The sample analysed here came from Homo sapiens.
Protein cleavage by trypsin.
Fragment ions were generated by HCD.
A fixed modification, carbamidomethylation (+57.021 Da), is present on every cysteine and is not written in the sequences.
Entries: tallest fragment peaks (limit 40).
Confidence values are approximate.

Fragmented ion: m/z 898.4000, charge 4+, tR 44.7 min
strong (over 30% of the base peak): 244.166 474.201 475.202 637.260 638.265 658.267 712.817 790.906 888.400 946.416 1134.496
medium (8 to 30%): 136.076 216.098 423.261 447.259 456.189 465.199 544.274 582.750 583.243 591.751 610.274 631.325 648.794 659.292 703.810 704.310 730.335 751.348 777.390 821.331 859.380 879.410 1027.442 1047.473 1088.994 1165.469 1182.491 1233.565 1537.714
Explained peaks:
1134.496 → y(12)+
712.817 → b(12)++
946.416 → y(10)+
658.267 → internal PSTENE
244.166 → y(2)+
730.335 → y(8)+
591.751 → b(10)++
544.274 → y(6)+
859.380 → y(9)+
136.076 → immonium Y
465.199 → y(10)-NH3++
1233.565 → y(13)+
1165.469 → b(10)-NH3+
582.750 → b(10)-H2O++
704.310 → b(12)-NH3++
703.810 → b(12)-H2O++
659.292 → y(7)+
583.243 → b(10)-NH3++
821.331 → b(7)-H2O+
1182.491 → b(10)+
1537.714 → b(13)+
1027.442 → y(20)++
1047.473 → y(11)+
1088.994 → b(19)-H2O++
Interpretation: QEVESHEEVDLELPSTENEYVSTSEADGGGEPK
Conf.: 90%
Other contenders: nothing close
Formula: C149H228N38O65; Calculated mass: 3589.5704 Da; Precursor error: +0.1 ppm; Share of listed intensity explained: 53%; From protein: WW domain-binding protein 4 (WBP4, O75554); Position in protein: 302-334; Measured neutral mass: 3589.571 Da